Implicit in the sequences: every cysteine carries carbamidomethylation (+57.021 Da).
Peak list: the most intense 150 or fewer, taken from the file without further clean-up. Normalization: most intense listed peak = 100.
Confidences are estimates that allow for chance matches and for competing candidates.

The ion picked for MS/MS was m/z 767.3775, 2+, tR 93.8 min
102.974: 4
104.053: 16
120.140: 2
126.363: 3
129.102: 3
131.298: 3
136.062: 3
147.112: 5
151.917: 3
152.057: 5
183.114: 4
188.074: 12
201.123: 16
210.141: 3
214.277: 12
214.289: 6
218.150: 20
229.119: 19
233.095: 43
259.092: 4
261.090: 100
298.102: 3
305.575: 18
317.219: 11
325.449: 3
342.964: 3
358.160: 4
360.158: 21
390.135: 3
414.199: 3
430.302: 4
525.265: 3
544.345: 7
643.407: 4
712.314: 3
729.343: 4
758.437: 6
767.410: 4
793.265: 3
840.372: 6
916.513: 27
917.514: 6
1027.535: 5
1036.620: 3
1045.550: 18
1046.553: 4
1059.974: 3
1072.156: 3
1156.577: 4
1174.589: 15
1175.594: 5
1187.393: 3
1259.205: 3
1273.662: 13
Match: MEVEEGTDVNIVAK
Assignment confidence: 99%
Calculated monoisotopic mass: 1532.7392 Da; Precursor mass error: +0.8 ppm; Cleavages seen: 11 of 13; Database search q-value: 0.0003; Protein: Titin (Ttn, A2ASS6); Protein's organism: Mus musculus; Neutral mass: 1532.740 Da; Cleavage: one end was not made by the enzyme; Order taken from the database: M1-E2, G6-T7
Fragment annotation: b2 261.090; a2 233.095; y9 916.513; b3 360.158; y2 218.150; int. EV 229.119; y10 1045.550; y2-NH3 201.123; imm. M 104.053; y11 1174.589; y12 1273.662; y3 317.219; y5 544.345; y9 M+1 917.514; y7 758.437; y10-H2O 1027.535; y11 M+1 1175.594; y1 147.112; int. EVE 358.160; y11-H2O 1156.577; y10 M+1 1046.553; int. EE 259.092; y6 643.407; y4 430.302; y1-H2O 129.102

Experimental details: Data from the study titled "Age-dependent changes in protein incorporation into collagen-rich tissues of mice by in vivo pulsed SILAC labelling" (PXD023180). Sample origin: Mus musculus. Experimental condition: treatment: pulsed SILAC heavy lysine diet. Digested with trypsin. The fragments were produced by HCD.